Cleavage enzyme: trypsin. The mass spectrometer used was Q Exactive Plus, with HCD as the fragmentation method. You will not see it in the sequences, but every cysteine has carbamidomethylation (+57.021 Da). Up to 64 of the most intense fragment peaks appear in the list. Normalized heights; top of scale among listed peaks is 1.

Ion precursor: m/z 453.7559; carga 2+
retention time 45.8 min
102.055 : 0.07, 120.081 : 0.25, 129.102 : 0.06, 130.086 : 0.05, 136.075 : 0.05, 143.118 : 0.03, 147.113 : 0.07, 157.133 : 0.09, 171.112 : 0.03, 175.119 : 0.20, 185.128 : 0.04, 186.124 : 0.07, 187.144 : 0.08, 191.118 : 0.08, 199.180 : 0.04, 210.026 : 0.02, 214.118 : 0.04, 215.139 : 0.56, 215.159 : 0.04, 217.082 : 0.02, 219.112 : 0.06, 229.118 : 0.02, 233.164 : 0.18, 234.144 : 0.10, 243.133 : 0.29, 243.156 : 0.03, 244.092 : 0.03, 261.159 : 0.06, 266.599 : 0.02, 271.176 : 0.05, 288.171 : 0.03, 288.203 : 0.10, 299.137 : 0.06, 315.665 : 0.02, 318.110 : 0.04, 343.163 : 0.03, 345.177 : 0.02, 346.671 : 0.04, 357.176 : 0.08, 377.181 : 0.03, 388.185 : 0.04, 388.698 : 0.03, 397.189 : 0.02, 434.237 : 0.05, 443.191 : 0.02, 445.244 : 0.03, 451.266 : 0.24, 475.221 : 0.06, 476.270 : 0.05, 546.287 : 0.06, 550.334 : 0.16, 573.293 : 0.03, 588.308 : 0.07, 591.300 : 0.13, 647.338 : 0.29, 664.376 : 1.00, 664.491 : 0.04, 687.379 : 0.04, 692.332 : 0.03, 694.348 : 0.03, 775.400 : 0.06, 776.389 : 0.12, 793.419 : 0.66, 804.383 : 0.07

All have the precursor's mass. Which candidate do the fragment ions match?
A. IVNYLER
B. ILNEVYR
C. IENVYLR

Choice C (IENVYLR). b and y ions matched to peaks: 3 for A, 2 for B and 8 for C.

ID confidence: very high
Fragment matches: 102.055 (Imm-E); 136.075 (Imm-Y); 175.119 (y1); 186.124 (internal-NV-CO); 214.118 (internal-NV); 215.139 (a2); 243.133 (b2); 244.092 (internal-EN); 271.176 (y2-NH3); 288.203 (y2); 343.163 (internal-ENV); 357.176 (b3); 377.181 (internal-NVY); 388.698 (y6-NH3^2+); 434.237 (y3-NH3); 445.244 (parent-NH3^2+); 451.266 (y3); 550.334 (y4); 664.376 (y5); 776.389 (y6-NH3); 793.419 (y6)